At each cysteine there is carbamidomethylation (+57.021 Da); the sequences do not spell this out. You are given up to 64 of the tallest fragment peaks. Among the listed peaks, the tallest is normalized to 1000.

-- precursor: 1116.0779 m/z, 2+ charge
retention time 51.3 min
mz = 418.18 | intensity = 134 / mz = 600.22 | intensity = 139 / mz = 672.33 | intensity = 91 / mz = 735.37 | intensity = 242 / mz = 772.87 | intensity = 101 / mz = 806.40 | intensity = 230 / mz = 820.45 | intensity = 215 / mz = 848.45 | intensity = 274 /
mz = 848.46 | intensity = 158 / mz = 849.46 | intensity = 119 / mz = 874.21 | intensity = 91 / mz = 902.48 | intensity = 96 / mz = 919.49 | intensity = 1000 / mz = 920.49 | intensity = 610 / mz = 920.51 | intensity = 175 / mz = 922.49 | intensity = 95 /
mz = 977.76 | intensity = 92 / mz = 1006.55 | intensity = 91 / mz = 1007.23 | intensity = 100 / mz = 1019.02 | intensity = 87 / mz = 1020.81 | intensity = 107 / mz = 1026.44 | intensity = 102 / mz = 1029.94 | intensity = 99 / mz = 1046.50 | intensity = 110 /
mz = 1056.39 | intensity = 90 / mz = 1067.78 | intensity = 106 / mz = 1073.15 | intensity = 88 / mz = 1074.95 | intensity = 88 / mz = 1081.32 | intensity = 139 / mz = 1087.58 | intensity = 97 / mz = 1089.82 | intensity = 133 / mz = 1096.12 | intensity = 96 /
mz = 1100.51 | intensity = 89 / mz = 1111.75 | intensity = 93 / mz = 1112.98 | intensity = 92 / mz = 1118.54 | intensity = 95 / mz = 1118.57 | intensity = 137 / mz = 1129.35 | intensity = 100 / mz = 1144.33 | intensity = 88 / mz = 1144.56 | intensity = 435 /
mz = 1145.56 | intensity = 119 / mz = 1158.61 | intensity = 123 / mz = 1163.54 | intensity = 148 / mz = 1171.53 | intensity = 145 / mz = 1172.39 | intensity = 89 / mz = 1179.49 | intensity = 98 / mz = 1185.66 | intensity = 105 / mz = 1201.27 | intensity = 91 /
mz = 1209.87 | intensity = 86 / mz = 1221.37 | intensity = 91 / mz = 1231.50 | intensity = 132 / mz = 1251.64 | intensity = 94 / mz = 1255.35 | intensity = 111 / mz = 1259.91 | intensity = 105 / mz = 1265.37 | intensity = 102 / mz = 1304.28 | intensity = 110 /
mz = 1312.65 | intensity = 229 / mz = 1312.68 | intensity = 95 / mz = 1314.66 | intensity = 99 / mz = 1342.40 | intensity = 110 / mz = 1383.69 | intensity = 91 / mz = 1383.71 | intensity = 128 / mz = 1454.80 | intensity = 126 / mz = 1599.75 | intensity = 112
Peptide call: AAFGALGFIAPAPPAPYEESVR
Conf.: low
Other contenders: none found
Matched peaks:
418.18  b5
735.37  b8
820.45  a9
848.45  b9
919.49  b10
920.49  b10 isotope
1087.58  b12
1144.56  y10
1145.56  y10 isotope
1312.65  y12
1383.71  y13

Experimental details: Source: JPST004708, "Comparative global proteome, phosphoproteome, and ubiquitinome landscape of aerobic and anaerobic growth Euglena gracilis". organism=Euglena gracilis. Sample details: strain: NIES-48; material: cells; treatment: anaerobic (sealed, dark, no shaking, 2 days); medium: nitrogen-free modified Cramer-Myers medium pH 3.5; extract: K-epsilon-GG ubiquitin remnant peptide enrichment; method: timsTOF HT, 60 min gradient, DDA. Digestion was done with trypsin. Expect fragment mass errors of up to 0.5 m/z.